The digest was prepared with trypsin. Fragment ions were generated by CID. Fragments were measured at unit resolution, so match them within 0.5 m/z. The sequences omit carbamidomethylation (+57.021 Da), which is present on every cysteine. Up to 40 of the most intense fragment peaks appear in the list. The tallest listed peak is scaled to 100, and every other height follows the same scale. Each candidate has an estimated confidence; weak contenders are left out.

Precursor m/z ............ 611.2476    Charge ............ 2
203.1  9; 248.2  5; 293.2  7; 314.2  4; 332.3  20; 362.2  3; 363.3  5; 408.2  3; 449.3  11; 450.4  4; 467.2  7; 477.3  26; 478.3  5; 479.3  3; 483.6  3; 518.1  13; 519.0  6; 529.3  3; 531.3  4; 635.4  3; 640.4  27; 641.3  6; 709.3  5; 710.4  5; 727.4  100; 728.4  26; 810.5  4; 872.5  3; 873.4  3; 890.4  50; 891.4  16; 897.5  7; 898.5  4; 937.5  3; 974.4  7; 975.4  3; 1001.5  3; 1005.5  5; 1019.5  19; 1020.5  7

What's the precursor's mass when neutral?
Take the m/z, subtract 1.00728, multiply what remains by 2, and you get 1220.481 Da.

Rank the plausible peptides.
SDEYSYNDTK
Probability: 99%
Could also be: nothing close

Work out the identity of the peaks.
b2 (203.1) | y2 (248.2) | b3-H2O (314.2) | b3 (332.3) | y3 (363.3) | a4 (467.2) | y4 (477.3) | y4 iso1 (478.3) | y5 (640.4) | y5 iso1 (641.3) | y6-H2O (709.3) | y6-NH3 (710.4) | y6 (727.4) | y6 iso1 (728.4) | y7-H2O (872.5) | y7-NH3 (873.4) | y7 (890.4) | y7 iso1 (891.4) | b8 (974.4) | b8 iso1 (975.4) | y8-H2O (1001.5) | y8 (1019.5) | y8 iso1 (1020.5)

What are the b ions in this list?
b2, b3 and b8.

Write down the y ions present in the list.
y2, y3, y4, y5, y6, y7 and y8.

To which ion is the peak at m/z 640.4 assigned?
That's y5 at m/z 640.4, in other words the last 5 residues (YNDTK), charge 1+.